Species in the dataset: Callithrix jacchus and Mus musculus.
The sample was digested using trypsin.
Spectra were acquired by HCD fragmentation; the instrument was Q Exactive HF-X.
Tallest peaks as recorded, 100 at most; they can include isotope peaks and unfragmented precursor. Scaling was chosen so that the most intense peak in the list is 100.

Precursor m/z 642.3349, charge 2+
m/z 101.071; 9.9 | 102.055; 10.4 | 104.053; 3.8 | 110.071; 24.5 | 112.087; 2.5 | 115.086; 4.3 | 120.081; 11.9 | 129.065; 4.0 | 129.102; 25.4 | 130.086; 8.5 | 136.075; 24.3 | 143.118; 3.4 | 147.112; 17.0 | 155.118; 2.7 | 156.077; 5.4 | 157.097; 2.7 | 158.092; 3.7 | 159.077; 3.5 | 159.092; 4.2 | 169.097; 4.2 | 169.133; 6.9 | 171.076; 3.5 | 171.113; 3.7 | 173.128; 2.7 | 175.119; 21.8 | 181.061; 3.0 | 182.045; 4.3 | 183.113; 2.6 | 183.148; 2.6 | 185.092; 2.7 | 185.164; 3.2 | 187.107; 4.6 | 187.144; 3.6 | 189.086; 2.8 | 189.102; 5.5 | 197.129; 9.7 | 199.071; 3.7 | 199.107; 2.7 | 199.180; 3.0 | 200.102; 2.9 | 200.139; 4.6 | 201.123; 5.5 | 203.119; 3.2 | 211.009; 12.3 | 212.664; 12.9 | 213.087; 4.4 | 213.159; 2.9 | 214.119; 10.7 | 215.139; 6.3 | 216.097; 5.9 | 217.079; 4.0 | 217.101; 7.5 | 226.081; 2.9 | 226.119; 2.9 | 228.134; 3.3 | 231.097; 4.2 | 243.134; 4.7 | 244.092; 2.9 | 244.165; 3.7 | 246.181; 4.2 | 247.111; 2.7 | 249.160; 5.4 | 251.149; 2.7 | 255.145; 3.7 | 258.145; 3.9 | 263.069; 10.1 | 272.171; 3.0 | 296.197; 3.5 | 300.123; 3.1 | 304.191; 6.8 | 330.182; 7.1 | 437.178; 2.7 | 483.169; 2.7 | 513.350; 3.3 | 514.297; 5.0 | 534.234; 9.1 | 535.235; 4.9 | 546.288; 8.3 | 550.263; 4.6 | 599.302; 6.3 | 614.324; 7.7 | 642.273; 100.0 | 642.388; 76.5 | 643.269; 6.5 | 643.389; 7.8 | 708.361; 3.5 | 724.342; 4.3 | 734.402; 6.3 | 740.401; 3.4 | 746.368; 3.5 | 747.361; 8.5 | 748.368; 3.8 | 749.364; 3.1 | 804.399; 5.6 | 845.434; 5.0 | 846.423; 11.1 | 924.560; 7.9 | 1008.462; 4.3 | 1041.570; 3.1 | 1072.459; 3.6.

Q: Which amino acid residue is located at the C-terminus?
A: The residue is lysine (K).

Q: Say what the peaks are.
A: 147.112 is y1 +K, 246.181 is y2 +V, 734.402 is y6, 185.092 is b2 +SP, 300.123 is b3 +D, 437.178 is b4 +H, 550.263 is b5 +L, 129.102 is y1-H2O, 130.086 is y1-NH3, 157.097 is a2, 110.071 is imm(H), 136.075 is imm(Y)

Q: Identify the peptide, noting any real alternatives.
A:
- SPDHLPDLYVK, 98%

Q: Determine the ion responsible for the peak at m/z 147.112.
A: m/z 147.112 corresponds to y1, i.e. the last residue (K), charge 1+.